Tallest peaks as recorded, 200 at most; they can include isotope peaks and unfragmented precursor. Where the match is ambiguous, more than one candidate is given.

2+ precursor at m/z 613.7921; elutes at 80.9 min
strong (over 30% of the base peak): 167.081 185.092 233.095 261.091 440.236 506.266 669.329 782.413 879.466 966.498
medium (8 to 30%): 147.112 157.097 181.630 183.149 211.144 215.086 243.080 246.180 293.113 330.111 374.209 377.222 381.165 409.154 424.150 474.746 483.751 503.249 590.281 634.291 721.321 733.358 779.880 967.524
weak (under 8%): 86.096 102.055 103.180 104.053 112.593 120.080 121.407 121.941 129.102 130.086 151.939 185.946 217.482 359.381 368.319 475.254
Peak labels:
879.466 y7
440.236 y7(2+)
669.329 y5
233.095 a2
185.092 internal SP
782.413 y6
966.498 y8
167.081 internal SP-H2O
506.266 y4
261.091 b2
503.249 internal PLYE
183.149 internal PL-CO
147.112 y1
330.111 b3-H2O
243.080 b2-H2O
211.144 internal PL
733.358 internal PLYEMV
634.291 internal PLYEM
721.321 b6
377.222 y3
374.209 internal PLY
246.180 y2
293.113 internal YE
157.097 internal SP-CO
474.746 y8-H2O(2+)
483.751 y8(2+)
130.086 y1-NH3
86.096 imm(L/I)
102.055 a1
104.053 imm(M)
129.102 y1-H2O
Rank 1: EMSPLYEMVK
Est. probability: 0.99
Lower-ranked matches: -
Modified residues: none; Chemical formula: C54H87N11O17S2; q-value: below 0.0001; Measured neutral mass: 1225.570 Da; Stretches of unproven order: E1-M2

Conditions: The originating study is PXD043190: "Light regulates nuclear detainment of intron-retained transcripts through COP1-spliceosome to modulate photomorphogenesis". Material from Arabidopsis thaliana was analysed. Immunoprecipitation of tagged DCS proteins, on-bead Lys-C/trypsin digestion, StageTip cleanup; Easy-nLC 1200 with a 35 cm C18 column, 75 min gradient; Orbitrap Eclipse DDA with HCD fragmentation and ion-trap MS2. The sample: genotype: DCS1 overexpression (YFP tag); treatment: immunoprecipitation bait DCS1 (YFP tag). Digestion protease: trypsin. Peptides were fragmented with HCD.